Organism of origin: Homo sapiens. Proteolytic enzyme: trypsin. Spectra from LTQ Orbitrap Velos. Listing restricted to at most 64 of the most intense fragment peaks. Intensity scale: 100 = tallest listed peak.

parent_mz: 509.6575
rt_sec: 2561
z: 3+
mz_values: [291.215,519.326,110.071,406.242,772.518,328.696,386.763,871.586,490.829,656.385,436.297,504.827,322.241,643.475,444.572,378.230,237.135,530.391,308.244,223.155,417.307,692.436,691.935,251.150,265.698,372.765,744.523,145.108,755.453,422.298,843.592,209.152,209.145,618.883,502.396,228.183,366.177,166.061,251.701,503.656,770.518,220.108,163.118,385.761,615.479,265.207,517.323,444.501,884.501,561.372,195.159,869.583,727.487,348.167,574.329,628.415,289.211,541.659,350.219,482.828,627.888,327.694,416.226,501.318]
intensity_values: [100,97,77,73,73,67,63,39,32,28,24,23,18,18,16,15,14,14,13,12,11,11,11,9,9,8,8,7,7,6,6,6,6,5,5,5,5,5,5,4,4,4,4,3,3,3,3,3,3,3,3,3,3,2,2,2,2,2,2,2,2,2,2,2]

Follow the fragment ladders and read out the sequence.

The precursor ion (m/z 509.6575, charge 3+) has a neutral mass of 1525.951 Da.

From a start of water plus a proton (19.018), the y ions read from the C-terminal end:
y1 291.215: +272.197 = K(+144.10)
y2 406.242: +115.027 = D
y3 519.326: +113.084 = L/I
y4 656.385: +137.059 = H
y5 755.453: +99.068 = V
y6 884.501: +129.048 = E
Step from the last y ion to MH+: 642.46 = an unassigned stretch

The b series goes from the N-terminus, and its starting value is a proton (1.007):
b1 417.307: +416.300 = K(+144.10) with the terminal +144.10
b2 530.391: +113.084 = L/I
b3 643.475: +113.084 = L/I
b4 772.518: +129.043 = E
b5 871.586: +99.068 = V

It matches (+144.10)-K(+144.10)ILEVHIDK(+144.10), which is 1525.956 Da by calculation. Note that the steps do not separate L from I.

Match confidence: almost certain, 99%
Marked peaks:
291.215,y1
406.242,y2
519.326,y3
656.385,y4
328.696,y4 2+
755.453,y5
378.230,y5 2+
884.501,y6
417.307,b1
530.391,b2
265.698,b2 2+
643.475,b3
322.241,b3 2+
772.518,b4
386.763,b4 2+
871.586,b5
436.297,b5 2+
504.827,b6 2+
561.372,b7 2+
618.883,b8 2+
501.318,y3-H2O
502.396,a2
615.479,a3
744.523,a4
843.592,a5
503.656,prec-H2O 3+
223.155,internal HI-CO
237.135,internal VH
251.150,internal HI
348.167,internal EVH-H2O
350.219,internal VHI
366.177,internal EVH
110.071,Imm-H
145.108,cleaved tag